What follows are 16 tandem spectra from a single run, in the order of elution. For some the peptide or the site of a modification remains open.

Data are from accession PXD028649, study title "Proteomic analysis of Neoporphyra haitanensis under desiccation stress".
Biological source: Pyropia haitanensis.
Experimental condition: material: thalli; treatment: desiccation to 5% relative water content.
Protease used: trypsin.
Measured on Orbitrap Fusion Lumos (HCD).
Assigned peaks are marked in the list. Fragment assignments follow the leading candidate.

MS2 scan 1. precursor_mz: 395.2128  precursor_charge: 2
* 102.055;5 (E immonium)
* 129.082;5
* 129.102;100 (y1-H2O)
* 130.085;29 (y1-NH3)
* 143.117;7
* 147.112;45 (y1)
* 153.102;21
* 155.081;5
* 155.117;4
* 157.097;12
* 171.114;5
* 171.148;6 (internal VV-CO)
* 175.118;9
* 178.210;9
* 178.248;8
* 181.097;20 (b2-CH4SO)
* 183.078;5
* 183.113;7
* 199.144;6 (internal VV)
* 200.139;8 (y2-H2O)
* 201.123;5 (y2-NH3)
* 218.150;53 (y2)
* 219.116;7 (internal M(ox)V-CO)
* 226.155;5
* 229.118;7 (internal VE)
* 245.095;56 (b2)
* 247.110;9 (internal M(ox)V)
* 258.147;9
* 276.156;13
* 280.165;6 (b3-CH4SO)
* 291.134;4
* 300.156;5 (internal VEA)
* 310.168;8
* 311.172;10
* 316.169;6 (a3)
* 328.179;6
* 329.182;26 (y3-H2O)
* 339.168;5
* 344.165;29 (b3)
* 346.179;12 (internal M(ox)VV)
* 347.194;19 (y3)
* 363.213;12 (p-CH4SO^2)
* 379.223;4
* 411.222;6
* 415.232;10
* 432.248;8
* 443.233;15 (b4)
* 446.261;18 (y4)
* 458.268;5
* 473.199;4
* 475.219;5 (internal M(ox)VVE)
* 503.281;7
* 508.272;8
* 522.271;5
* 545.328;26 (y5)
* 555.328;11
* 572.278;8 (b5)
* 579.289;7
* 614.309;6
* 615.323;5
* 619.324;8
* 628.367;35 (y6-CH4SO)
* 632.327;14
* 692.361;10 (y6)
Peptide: PM(ox)VVEAK
Confidence: confident
PTMs: oxidation on M2; Share of listed intensity explained: 69%

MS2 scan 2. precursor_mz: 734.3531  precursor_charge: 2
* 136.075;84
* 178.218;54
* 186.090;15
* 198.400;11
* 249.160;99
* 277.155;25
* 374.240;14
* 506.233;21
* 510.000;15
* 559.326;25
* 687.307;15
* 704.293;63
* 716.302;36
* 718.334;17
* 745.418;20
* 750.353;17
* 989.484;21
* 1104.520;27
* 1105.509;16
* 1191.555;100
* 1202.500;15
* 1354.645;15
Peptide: unassigned

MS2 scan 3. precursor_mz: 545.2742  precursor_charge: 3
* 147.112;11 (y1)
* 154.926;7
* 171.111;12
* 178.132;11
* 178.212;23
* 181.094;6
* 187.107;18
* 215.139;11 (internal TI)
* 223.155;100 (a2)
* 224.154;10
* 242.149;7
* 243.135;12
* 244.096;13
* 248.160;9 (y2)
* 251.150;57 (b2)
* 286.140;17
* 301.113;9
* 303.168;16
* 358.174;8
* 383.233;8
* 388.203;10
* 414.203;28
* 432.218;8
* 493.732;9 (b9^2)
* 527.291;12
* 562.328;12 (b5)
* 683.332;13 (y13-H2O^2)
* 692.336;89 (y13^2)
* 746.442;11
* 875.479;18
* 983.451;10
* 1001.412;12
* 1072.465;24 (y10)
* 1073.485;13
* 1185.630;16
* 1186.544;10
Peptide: HIPTIAESDETVATK with a sodium ion in place of a proton (+21.982 Da); the site is not settled
Confidence: tentative

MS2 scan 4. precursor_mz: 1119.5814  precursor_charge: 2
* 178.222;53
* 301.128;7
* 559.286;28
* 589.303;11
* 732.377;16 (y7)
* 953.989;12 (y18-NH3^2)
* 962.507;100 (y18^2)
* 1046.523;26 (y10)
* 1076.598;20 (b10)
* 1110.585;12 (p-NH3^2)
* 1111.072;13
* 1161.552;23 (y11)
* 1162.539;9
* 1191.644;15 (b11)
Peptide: VVDPLARPIDDKGEPASNSTR with an M+1 precursor
Confidence: tentative

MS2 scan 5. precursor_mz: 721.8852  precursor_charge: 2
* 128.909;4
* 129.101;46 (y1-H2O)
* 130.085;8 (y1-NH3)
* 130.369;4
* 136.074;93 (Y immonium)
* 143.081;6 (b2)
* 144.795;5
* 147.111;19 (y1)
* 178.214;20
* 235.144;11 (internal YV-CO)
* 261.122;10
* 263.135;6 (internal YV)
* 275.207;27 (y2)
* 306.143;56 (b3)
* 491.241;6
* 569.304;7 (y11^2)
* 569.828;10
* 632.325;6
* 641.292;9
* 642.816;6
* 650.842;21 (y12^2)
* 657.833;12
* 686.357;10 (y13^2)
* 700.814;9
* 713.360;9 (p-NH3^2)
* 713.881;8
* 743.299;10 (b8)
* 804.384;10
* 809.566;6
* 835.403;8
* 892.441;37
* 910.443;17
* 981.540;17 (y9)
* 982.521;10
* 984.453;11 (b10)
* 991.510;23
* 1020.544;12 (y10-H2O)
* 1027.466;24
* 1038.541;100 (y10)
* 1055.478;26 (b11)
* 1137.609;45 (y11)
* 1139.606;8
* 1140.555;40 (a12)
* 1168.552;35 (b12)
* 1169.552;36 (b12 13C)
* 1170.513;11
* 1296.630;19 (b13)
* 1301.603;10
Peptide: AAYVGGSDLQALKK + a sodium ion in place of a proton (+21.982 Da) (site open)
Confidence: fairly confident

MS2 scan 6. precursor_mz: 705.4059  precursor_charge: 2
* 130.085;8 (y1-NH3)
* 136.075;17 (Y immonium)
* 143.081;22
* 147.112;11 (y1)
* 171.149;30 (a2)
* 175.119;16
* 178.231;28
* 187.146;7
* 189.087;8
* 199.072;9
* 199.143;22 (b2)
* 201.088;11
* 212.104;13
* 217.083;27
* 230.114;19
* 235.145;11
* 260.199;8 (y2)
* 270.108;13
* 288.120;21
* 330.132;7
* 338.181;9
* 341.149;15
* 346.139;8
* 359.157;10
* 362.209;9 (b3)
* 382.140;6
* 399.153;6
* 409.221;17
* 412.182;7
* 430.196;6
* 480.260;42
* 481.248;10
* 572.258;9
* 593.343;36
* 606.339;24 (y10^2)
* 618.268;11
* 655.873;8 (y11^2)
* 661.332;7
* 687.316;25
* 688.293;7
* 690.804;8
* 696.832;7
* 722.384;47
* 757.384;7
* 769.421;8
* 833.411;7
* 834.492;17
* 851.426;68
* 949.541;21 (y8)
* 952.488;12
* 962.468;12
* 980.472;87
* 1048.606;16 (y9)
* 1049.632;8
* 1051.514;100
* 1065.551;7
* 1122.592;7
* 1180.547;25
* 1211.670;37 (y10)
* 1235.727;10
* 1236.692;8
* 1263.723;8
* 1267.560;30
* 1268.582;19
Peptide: VVYVDKPVEVIK + a sodium ion in place of a proton (+21.982 Da) (site open)
Confidence: fairly confident

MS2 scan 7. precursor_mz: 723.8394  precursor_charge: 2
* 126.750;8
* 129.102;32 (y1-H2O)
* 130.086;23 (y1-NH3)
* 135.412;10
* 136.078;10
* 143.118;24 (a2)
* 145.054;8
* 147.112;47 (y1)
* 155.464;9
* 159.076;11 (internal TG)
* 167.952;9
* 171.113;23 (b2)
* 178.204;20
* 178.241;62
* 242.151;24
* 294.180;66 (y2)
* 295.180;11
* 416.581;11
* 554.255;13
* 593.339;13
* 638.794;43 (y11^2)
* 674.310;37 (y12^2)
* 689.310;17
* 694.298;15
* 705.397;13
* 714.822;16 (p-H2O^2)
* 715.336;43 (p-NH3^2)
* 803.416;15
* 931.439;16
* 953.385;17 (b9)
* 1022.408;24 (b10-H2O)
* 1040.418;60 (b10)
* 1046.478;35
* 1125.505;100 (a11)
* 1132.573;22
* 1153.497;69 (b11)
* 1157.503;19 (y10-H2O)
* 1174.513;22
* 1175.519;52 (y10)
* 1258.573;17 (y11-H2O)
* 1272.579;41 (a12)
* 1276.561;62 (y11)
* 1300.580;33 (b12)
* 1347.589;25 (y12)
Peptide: VATGTENEESIFK, carrying a sodium ion in place of a proton (+21.982 Da) at an undetermined site
Confidence: fairly confident

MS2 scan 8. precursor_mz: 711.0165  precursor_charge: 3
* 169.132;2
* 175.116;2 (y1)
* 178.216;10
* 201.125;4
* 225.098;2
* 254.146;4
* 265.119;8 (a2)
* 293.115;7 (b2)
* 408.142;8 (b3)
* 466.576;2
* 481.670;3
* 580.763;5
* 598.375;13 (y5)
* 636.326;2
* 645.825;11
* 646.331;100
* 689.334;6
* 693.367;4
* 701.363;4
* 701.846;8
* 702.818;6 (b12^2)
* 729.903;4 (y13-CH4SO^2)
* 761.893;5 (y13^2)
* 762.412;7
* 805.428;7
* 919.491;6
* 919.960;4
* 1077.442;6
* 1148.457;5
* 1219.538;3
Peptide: YEDISPTSHNM(ox)LQPLVNR with an M+1 precursor
Confidence: fairly confident
PTMs: oxidation on M11; Share of listed intensity explained: 21%

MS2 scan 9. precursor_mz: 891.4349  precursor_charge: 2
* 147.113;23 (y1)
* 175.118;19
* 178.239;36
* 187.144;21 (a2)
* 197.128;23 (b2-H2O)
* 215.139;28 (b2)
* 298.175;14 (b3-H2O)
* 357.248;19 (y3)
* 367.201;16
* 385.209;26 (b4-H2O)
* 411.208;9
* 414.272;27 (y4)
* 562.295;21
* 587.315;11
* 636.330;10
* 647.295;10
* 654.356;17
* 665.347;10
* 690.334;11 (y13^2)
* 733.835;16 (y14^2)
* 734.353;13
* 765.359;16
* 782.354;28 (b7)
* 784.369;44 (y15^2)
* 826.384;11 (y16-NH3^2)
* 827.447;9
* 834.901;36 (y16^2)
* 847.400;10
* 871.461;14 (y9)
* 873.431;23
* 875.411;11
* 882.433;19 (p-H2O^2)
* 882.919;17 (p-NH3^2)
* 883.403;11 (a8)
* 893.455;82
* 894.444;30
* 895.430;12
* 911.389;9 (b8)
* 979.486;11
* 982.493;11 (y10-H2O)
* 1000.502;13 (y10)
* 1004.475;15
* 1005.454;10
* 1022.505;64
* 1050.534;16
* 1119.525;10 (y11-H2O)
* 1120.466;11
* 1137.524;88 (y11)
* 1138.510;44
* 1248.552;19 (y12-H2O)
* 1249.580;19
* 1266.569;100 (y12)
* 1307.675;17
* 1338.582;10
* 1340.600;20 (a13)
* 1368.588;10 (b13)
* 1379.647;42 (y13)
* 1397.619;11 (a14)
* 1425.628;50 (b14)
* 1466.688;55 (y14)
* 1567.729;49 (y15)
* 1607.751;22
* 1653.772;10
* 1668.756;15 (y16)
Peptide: ITTSLEDEPMGTAGPLK with a sodium ion in place of a proton (+21.982 Da) (unlocalised)
Confidence: fairly confident

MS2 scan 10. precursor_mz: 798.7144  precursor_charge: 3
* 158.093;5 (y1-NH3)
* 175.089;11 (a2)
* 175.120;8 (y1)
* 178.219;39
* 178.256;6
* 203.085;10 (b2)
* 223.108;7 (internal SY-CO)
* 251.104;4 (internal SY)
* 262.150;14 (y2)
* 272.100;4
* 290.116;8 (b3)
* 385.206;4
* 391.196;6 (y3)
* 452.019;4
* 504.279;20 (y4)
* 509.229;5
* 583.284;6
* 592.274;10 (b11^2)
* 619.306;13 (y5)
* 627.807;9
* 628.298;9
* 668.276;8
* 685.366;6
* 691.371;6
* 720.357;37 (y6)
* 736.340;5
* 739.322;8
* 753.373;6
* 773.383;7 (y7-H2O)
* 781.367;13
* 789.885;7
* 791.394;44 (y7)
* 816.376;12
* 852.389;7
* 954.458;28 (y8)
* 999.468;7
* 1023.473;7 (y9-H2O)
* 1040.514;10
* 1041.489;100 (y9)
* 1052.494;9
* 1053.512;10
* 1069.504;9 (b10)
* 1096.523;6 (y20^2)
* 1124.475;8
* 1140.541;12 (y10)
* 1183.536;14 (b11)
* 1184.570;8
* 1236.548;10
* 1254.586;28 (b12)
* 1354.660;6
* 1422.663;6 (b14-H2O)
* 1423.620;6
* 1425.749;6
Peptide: MASLLSEHD(me)ANAVSYATDLESR
Confidence: tentative
Also possible: MASLLSE(me)HDANAVSYATDLESR (doubtful)
Same sequence; the site is what is uncertain.

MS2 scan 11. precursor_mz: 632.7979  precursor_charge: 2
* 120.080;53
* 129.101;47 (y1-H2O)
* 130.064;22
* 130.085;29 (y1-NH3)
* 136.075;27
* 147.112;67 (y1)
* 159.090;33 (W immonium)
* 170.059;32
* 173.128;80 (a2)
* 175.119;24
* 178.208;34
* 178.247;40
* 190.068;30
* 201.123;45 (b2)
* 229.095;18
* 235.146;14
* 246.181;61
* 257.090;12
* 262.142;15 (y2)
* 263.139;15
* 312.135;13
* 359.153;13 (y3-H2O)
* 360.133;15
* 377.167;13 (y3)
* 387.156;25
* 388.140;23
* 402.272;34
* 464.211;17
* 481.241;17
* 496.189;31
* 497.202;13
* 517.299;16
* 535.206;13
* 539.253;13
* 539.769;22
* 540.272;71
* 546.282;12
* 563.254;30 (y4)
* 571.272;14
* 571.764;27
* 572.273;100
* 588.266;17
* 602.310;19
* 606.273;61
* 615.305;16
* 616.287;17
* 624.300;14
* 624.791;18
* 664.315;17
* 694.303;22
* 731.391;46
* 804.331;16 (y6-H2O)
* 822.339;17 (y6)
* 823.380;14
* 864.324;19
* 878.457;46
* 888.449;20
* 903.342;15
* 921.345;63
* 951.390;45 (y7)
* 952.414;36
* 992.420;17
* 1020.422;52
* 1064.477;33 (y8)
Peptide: SLIEQMWDDK
Confidence: confident
PTMs: none; Share of listed intensity explained: 26%

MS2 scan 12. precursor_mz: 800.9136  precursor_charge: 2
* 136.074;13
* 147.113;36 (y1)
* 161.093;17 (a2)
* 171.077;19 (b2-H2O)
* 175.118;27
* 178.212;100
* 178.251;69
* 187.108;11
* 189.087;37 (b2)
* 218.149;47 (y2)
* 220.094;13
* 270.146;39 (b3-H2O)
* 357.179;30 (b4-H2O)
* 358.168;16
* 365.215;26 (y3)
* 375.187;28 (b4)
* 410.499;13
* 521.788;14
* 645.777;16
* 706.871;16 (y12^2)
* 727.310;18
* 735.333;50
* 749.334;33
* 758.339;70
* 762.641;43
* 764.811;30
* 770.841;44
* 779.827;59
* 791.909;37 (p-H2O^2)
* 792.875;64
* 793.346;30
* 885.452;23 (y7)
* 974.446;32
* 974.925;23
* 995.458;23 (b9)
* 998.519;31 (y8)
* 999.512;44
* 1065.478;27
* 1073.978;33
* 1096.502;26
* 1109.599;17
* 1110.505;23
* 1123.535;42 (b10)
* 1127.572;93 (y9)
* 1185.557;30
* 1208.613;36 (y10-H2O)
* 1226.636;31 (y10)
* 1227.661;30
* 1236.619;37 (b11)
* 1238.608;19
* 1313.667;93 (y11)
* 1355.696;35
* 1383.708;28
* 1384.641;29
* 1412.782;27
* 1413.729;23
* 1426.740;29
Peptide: STVSVELEQQLFAK, carrying a sodium ion in place of a proton (+21.982 Da) at an undetermined site
Confidence: fairly confident

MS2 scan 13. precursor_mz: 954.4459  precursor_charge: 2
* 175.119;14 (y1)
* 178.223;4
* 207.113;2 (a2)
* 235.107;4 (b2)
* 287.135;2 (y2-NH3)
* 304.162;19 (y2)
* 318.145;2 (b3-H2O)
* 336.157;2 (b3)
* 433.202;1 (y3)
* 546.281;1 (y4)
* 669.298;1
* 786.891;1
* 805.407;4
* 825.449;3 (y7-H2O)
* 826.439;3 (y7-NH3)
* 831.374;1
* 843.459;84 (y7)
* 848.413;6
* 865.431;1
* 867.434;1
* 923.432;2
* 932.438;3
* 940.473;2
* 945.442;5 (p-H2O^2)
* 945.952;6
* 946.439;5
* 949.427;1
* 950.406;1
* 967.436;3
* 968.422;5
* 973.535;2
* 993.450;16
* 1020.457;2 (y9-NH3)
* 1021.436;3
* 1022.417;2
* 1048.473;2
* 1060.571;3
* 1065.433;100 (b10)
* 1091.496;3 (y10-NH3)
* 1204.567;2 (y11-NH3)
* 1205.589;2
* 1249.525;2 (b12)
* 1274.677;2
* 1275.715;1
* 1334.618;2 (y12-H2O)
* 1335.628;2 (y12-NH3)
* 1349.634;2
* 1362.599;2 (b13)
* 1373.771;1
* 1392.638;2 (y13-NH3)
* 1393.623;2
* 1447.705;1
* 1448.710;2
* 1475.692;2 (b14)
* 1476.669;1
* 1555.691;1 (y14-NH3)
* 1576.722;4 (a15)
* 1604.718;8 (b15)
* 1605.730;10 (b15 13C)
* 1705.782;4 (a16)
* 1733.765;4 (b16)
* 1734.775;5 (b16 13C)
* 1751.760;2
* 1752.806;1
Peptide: YATYGMLAGDPSILEER, carrying a sodium ion in place of a proton (+21.982 Da) at an undetermined site
Confidence: fairly confident

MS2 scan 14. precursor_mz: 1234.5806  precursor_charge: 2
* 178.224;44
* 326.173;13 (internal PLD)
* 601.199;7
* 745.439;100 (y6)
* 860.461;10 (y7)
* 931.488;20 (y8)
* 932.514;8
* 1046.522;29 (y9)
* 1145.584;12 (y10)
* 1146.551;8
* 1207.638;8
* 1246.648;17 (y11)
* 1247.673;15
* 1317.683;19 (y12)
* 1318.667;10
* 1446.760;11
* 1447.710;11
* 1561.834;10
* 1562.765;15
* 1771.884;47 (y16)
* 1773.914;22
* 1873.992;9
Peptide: ESYSETPLDEATVDADPIAQFR(me)
Confidence: doubtful

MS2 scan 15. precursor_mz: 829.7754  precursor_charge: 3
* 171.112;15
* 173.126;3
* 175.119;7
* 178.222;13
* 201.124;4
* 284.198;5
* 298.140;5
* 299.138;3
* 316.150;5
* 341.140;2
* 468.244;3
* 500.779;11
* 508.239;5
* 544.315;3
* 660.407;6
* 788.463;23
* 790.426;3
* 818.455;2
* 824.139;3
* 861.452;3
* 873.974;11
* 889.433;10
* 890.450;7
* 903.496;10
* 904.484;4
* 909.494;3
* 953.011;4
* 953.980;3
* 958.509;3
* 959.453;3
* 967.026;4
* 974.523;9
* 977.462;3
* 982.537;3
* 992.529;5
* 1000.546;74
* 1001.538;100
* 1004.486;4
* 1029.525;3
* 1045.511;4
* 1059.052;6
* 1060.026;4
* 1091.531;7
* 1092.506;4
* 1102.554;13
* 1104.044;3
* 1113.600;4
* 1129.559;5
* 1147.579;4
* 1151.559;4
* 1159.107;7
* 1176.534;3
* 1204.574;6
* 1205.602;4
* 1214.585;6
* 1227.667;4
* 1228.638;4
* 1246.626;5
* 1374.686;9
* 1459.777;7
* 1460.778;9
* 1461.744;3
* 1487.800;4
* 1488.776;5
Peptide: unidentified

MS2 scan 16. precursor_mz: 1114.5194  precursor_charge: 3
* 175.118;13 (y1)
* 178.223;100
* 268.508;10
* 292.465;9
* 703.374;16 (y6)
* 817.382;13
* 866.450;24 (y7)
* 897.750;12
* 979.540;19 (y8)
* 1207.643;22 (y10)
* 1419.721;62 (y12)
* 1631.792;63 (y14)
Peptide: SAEQTESDYSTSGPLGVPDPDDLLYNESVVR with an M+1 precursor
Confidence: tentative